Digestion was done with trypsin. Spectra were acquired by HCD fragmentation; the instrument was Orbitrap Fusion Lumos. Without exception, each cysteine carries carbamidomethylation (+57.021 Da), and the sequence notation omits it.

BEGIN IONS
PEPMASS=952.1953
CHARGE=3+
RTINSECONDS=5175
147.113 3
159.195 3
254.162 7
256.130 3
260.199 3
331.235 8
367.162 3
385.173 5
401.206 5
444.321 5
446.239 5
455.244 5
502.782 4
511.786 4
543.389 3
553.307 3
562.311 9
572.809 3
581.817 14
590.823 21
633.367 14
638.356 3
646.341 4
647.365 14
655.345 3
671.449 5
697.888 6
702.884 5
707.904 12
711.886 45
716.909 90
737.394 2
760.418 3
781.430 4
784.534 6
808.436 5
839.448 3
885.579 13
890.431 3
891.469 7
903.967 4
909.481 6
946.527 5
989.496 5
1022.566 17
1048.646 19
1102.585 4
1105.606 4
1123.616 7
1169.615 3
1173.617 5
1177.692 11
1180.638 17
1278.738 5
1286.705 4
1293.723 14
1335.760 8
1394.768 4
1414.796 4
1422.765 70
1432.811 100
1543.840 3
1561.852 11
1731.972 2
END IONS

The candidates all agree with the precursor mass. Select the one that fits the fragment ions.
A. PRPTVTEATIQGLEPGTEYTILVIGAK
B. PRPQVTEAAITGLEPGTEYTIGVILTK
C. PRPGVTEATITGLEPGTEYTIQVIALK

Answer: C

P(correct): 99%
What each peak is: 147.113 [y1]; 254.162 [b2]; 256.130 [PGT internal]; 260.199 [y2]; 331.235 [y3]; 385.173 [EPGT internal]; 401.206 [VTEA internal]; 444.321 [y4]; 446.239 [b9-H2O++]; 455.244 [b9++]; 502.782 [b10-H2O++]; 511.786 [b10++]; 543.389 [y5]; 553.307 [b11-H2O++]; 562.311 [b11++]; 581.817 [b12-H2O++]; 590.823 [b12++]; 638.356 [b13-H2O++]; 647.365 [b13++]; 671.449 [y6]; 702.884 [b14-H2O++]; 707.904 [y13-H2O++]; 711.886 [b14++]; 716.909 [y13++]; 737.394 [b7]; 760.418 [b15++]; 781.430 [y14++]; 784.534 [y7]; 808.436 [b8]; 839.448 [b17++]; 885.579 [y8]; 891.469 [b9-H2O]; 903.967 [b18++]; 909.481 [b9]; 946.527 [p-NH3+++]; 1022.566 [b10]; 1048.646 [y9]; 1105.606 [b11-H2O]; 1123.616 [b11]; 1177.692 [y10]; 1180.638 [b12]; 1278.738 [y11]; 1293.723 [b13]; 1335.760 [y12]; 1394.768 [a14]; 1414.796 [y13-H2O]; 1422.765 [b14]; 1432.811 [y13]; 1543.840 [y14-H2O]; 1561.852 [y14]; 1731.972 [y16]